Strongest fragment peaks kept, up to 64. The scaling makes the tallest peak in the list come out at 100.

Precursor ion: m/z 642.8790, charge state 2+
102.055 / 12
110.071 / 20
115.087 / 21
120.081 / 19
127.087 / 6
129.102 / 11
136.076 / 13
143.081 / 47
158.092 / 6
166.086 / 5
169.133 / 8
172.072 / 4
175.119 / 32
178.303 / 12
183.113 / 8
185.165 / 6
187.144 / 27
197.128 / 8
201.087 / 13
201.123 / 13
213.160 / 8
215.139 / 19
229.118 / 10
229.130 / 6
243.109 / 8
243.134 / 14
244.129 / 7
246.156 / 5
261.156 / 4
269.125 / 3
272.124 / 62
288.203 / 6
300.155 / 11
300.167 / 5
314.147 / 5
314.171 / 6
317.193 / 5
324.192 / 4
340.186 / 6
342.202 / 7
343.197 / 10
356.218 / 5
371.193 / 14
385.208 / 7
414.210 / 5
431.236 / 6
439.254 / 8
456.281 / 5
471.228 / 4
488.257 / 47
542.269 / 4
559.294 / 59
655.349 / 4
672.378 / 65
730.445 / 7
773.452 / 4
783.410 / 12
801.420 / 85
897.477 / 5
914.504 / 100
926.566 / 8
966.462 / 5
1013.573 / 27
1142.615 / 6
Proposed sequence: TLTPVLEK(carb)VNK (prob. 0.25)
Neutral mass: 1283.743 Da
Peak annotations:
* 102.06 = immonium E
* 129.10 = y1-H2O
* 187.14 = a2
* 197.13 = b2-H2O
* 215.14 = b2
* 244.13 = y2-NH3
* 261.16 = y2
* 343.20 = y3-NH3
* 773.45 = y6

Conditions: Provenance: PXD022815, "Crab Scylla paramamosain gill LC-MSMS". The sample under study is from Scylla paramamosain. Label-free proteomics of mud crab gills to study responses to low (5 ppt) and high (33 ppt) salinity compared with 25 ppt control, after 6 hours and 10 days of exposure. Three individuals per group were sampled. Gill proteins extracted with 8 M urea and sonication, cleaned up, separated by SDS-PAGE in five fractions, in-gel trypsin digestion, fractions pooled; C18 nanoLC with 194 min gradient on Orbitrap Fusion Lumos, DDA HCD; MaxQuant LFQ. enzyme=trypsin. Note that the data were acquired on Orbitrap Fusion Lumos with HCD fragmentation.